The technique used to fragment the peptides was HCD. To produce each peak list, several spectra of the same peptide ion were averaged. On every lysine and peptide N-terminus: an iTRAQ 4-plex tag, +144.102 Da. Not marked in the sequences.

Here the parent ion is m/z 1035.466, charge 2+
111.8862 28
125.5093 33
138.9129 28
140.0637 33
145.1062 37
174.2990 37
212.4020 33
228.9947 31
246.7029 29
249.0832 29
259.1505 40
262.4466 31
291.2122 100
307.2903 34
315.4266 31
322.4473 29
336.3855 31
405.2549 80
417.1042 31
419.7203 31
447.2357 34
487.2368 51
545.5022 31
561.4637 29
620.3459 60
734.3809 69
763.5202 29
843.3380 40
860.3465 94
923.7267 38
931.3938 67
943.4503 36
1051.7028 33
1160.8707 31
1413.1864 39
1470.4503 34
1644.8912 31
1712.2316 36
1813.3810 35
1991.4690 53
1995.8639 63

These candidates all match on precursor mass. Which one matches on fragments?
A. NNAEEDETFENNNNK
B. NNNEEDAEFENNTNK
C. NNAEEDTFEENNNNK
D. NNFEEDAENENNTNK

Candidate B.

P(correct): 0.99
Peak annotations: intact tag (145.11), b1 (259.15), y1 (291.21), y2 (405.25), b3 (487.24), y4 (620.35), y5 (734.38), b6 (860.35), b7 (931.39)